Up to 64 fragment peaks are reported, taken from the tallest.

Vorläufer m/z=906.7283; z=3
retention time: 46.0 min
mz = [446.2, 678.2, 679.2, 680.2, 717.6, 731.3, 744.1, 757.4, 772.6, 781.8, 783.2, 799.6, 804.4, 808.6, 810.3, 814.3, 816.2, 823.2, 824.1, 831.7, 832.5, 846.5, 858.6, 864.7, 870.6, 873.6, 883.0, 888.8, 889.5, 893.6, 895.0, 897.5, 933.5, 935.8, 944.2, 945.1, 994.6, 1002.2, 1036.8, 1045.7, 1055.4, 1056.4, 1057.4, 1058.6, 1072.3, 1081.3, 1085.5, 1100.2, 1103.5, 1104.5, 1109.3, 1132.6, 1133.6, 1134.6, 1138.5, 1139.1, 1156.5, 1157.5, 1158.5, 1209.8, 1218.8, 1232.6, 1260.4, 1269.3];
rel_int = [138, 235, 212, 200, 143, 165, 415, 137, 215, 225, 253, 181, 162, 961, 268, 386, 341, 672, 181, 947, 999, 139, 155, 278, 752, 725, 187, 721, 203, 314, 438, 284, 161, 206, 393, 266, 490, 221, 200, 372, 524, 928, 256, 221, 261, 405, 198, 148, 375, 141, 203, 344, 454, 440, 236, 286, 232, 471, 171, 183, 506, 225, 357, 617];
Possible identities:
- EVDGTTQTTGIEN[+0.9840]SKTPQNSADC[+57.0215]TY (possible)
- EVDGTTQTTGIENSKTPQ[+0.9840]NSADC[+57.0215]TY (unlikely)
- EVDGTTQTTGIENSKTPQN[+0.9840]SADC[+57.0215]TY (unlikely)
Precursor neutral mass: 2717.163 Da
Interpreted peaks (first sequence): 731.3 [b(7)]; 744.1 [y(13)^2]; 781.8 [b(15)^2]; 804.4 [a(8)]; 808.6 [y(14)^2]; 832.5 [b(16)^2 or b(8)]; 893.6 [y(16)^2]; 933.5 [b(9)]; 944.2 [y(17)^2]; 994.6 [y(18)^2]; 1002.2 [b(19)^2]; 1045.7 [b(20)^2]; 1055.4 [y(9)]; 1081.3 [b(21)^2]; 1085.5 [b(11)-H2O]; 1103.5 [b(11)]; 1104.5 [b(11) isotope]; 1109.3 [y(20)^2]; 1138.5 [b(22)^2 or y(10)-H2O]; 1156.5 [y(10)]; 1218.8 [b(23)^2]; 1232.6 [b(12)]; 1269.3 [b(24)^2]

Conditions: Source species: Homo sapiens. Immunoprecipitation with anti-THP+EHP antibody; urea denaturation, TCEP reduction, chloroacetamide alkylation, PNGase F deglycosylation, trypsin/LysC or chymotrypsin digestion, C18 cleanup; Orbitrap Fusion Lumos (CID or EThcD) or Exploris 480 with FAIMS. Experimental condition: method: Orbitrap Fusion Lumos, chymotrypsin digest, CID. The sample was digested using chymotrypsin. The peptide ions were fragmented by CID. Fragment tolerance: 0.5 m/z.